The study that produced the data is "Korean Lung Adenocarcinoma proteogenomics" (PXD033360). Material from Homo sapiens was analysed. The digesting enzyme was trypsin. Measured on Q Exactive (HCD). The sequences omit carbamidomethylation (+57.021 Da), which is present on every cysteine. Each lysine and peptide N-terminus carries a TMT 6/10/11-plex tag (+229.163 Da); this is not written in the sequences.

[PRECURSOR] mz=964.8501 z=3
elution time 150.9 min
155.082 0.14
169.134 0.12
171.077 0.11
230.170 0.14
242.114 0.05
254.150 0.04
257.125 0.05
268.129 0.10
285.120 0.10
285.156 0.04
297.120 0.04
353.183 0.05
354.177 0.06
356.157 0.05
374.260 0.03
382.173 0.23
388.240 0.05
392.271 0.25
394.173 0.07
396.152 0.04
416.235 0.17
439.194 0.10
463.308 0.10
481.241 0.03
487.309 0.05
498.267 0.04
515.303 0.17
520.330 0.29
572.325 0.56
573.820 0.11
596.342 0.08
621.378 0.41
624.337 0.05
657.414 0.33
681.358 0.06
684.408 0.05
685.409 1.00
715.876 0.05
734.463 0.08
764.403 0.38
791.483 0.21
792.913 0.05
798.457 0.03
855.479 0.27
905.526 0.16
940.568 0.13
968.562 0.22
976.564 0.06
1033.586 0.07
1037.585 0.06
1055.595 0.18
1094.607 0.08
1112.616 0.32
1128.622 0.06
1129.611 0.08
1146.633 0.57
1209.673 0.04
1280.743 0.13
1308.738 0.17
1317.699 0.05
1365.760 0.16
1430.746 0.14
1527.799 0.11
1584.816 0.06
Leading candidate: unknown